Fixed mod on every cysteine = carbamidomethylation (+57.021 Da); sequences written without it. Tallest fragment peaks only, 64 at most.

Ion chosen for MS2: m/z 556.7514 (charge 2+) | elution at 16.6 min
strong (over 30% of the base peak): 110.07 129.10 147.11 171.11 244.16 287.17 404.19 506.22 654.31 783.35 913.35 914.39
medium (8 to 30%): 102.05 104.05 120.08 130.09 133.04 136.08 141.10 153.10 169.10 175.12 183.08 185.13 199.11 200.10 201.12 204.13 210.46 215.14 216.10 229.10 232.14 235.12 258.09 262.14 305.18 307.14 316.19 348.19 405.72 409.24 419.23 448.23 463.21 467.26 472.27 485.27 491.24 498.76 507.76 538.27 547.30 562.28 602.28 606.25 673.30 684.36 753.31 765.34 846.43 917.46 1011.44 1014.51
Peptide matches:
#1 TPMEYGEGTK (99%)
Monoisotopic mass: 1111.4856 Da
Explained intensity: 42%
Bonds covered: 7 of 9
Annotation: 147.11 -> y1 +K | 305.18 -> y3 +GT | 491.24 -> y5 +GE | 654.31 -> y6 +Y | 783.35 -> y7 +E | 914.39 -> y8 +M | 1011.44 -> y9 +P | 506.22 -> y9++ | 199.11 -> b2 +TP | 129.10 -> y1-H2O | 130.09 -> y1-NH3 | 765.34 -> y7-H2O | 171.11 -> a2 | 229.10 -> internal-PM | 102.05 -> imm. E | 104.05 -> imm. M | 136.08 -> imm. Y

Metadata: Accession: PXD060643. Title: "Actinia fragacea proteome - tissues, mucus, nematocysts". The material is from Actinia fragacea. Conditions of this sample: extract: SDT buffer protein extract, trypsin digest. enzyme=trypsin. Source instrument: Q Exactive HF.